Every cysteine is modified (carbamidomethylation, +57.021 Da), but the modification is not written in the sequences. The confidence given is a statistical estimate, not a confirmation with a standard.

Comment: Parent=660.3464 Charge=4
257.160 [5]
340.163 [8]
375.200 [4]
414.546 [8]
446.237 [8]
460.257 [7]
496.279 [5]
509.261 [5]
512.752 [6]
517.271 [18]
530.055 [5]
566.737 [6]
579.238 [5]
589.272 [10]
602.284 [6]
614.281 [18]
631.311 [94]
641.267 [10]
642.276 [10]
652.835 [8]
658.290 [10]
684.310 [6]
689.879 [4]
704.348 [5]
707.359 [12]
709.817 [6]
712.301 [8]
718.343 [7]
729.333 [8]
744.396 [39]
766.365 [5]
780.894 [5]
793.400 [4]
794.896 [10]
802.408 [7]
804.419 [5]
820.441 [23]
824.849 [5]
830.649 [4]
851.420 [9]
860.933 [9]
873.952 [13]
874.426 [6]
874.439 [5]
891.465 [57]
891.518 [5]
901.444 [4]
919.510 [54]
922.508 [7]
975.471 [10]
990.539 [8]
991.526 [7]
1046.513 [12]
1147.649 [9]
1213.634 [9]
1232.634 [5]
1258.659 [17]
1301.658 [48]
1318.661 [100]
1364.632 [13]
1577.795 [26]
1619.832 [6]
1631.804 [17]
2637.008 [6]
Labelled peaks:
m/z 517.271: y4
m/z 631.311: y5 +N
m/z 744.396: y6 +I
m/z 891.465: y7 +F
m/z 446.237: y7(2+)
m/z 990.539: y8 +V
m/z 1232.634: y11 +NGA
m/z 820.441: b8
m/z 919.510: b9 +V
m/z 460.257: b9(2+)
m/z 1577.795: b15
m/z 874.439: b17(2+) +AV
m/z 257.160: y2-17
m/z 614.281: y5-17
m/z 851.420: y15-18(2+)
m/z 901.444: y16-17(2+)
m/z 1631.804: b16-17
m/z 891.518: a9
m/z 375.200: int(FIN)
Best hit: VIGIHWGGVPNEFNGAVFINENVR (90%)
Backbone bonds with an ion: 9 of 23 | Taxon: Staphylococcus aureus | Order not shown by the fragments: V1-G8, P10-F13, N14-G15, E21-R24

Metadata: The origin of the sample is Rattus norvegicus. The sample: material: mesenteric artery; extract: anti-acetylated tubulin immunoprecipitation, trypsin and Glu-C digest. Cleaved with trypsin. For these measurements the instrument was timsTOF Pro. Charge deconvolution was applied to those fragments whose charge was readable.